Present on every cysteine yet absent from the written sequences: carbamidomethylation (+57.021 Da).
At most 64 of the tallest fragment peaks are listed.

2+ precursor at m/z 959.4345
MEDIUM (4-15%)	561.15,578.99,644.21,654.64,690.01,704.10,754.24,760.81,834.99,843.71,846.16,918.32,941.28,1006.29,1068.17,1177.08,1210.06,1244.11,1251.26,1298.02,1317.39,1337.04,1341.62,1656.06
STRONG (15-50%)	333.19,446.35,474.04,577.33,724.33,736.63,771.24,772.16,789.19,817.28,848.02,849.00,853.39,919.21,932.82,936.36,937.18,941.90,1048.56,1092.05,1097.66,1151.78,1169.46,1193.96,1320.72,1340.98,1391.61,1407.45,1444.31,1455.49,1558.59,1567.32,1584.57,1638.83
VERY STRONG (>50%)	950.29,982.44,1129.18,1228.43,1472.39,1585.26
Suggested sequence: CAQNSEVFEEFMIASR, high, 99%
PTMs: only the fixed ones
Formula: C81H124N22O28S2
Mass error: +7.7 ppm
Share of listed intensity explained: 50%
Bonds covered: 12 of 15
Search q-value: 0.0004
Taxon: Trichococcus patagoniensis
Measured neutral mass: 1916.854 Da
Marked peaks: 333.19 y3, 446.35 y4, 474.04 b4, 561.15 b5, 577.33 y5, 690.01 b6, 724.33 y6, 771.24 b7-18, 772.16 b7-17, 789.19 b7, 843.71 y14(2+), 853.39 y7, 918.32 b8-18, 919.21 b8-17, 936.36 b8, 950.29 precursor-18(2+), 982.44 y8, 1129.18 y9, 1228.43 y10, 1341.62 b11, 1444.31 y12, 1455.49 b12-17, 1472.39 b12, 1558.59 y13

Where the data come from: Material from Trichococcus patagoniensis was analysed. Sample conditions: strain: DSM 18806T; material: cells; treatment: growth at 30 °C; extract: French press lysate, in-gel tryptic digest; fraction: gel slice b. The sample was digested using trypsin. Which instrument and fragmentation? LTQ Orbitrap and CID. Fragment m/z values are accurate only to about 0.5.